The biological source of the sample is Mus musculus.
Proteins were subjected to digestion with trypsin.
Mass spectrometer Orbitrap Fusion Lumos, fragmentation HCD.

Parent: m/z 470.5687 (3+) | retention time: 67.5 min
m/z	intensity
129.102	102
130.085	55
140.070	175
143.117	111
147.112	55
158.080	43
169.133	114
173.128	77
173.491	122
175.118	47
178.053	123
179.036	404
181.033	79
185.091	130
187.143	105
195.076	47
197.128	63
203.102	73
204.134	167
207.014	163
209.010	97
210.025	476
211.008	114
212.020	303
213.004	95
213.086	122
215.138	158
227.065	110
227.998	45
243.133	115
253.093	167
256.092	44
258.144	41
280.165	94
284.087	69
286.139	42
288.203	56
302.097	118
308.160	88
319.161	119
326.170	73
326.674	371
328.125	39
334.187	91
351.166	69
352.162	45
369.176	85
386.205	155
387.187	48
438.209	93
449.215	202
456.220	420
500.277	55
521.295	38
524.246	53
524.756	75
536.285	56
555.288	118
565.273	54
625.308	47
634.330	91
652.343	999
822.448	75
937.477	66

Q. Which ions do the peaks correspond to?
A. y1 (147.11) | y2 (204.13) | y3 (319.16) | y4 (456.22) | y5 (555.29) | y6 (652.34) | y6^2 (326.67) | y8 (822.45) | y9 (937.48) | y1-H2O (129.10) | y1-NH3 (130.09) | y4-H2O (438.21) | y6-H2O (634.33) | y10-H2O^2 (524.76) | b2-H2O (213.09) | b3-H2O (326.17) | a2 (203.10) | int. EDG-H2O (284.09) | int. DGL (286.14) | int. EDG (302.10) | int. PVH (334.19) | int. VHD (352.16) | int. PVHD (449.22)

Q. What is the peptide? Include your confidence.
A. ETLEDGLPVHDGK
Confidence in the match: confident, 99%

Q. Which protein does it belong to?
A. Heme oxygenase 2 (Hmox2, O70252), residues 246 to 258.

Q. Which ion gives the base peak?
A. The ion observed at m/z 652.343 is y6. It represents the last 6 residues (PVHDGK), charge 1+.